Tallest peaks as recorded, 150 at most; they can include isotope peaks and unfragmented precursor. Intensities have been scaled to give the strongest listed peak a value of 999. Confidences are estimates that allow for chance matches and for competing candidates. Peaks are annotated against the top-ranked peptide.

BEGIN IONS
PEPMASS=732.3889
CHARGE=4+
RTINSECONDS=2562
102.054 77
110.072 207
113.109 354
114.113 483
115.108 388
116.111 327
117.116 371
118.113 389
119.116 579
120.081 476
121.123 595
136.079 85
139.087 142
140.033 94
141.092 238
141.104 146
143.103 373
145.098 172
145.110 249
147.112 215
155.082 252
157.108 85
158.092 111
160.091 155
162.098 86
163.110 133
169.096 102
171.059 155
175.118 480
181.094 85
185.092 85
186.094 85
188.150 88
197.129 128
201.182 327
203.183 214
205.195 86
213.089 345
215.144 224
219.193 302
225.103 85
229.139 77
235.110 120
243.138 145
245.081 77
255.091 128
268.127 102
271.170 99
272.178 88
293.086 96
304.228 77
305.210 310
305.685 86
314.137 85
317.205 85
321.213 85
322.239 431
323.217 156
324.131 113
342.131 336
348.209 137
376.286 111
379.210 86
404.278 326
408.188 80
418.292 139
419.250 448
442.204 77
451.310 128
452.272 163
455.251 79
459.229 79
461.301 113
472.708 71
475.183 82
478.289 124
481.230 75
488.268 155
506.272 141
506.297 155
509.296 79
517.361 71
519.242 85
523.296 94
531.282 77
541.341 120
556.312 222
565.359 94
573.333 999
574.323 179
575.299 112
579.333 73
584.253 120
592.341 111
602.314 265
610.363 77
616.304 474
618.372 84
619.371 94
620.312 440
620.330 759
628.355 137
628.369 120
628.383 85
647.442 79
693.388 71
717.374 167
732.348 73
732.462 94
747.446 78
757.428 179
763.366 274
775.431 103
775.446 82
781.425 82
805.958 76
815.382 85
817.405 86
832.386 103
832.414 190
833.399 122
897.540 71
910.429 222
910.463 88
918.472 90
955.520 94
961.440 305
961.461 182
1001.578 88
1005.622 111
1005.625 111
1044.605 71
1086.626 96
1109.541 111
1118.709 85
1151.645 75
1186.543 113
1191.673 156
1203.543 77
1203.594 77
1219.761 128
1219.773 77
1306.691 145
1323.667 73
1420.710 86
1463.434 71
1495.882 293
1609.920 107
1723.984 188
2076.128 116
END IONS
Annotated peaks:
  175.118 y(1) +R
  573.333 y(5)
  1005.625 y(6) +K[iTRAQ8plex]
  1118.709 y(7) +L
  1219.761 y(8) +T
  1495.882 y(10) +FE
  805.958 y(11)^2 +D
  1723.984 y(12) +I
  419.250 b(1) +[iTRAQ8plex]-N
  506.297 b(2) +S
  620.330 b(3) +N
  717.374 b(4) +P
  832.414 b(5) +D
  961.461 b(6) +E
  1203.594 b(8) +IE
  157.108 y(1)-H2O
  158.092 y(1)-NH3
  556.312 y(5)-NH3
  488.268 b(2)-H2O
  602.314 b(3)-H2O
  815.382 b(5)-NH3
  1186.543 b(8)-NH3
  478.289 a(2)
  592.341 a(3)
  342.131 internal-PDE
  584.253 internal-PDEIE
  647.442 internal-TLK[iTRAQ8plex]
  102.054 imm E
  305.210 whole tag
  113.109 reporter
  114.113 reporter
  115.108 reporter
  116.111 reporter
  117.116 reporter
  118.113 reporter
  119.116 reporter
Shortlist:
* [iTRAQ8plex]-NSNPDEIEIDFETLK[iTRAQ8plex]PSTLR - confident
Mods: an iTRAQ 8-plex tag on the N-terminus and an iTRAQ 8-plex tag on K15; Chemical formula: C114[13C]14H208N32[15N]2O43; Bond coverage: 14 of 19; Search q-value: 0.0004; From protein: Bromodomain-containing protein 4 (Brd4, Q9ESU6); Residues: 647-666; Protein's organism: Mus musculus

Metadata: Biological source: Mus musculus. Conditions of this sample: material: cultured fibroblast cells; time: 24 h treatment; medium: DMEM with 10% fetal bovine serum; mixed in run: normal NIH-3T3 and Ras-transformed NIH-3T3 cells treated with vehicle (DMSO), geldanamycin, PU-H71 or pochoxime A. The digest was prepared with trypsin. Measured on TripleTOF 5600.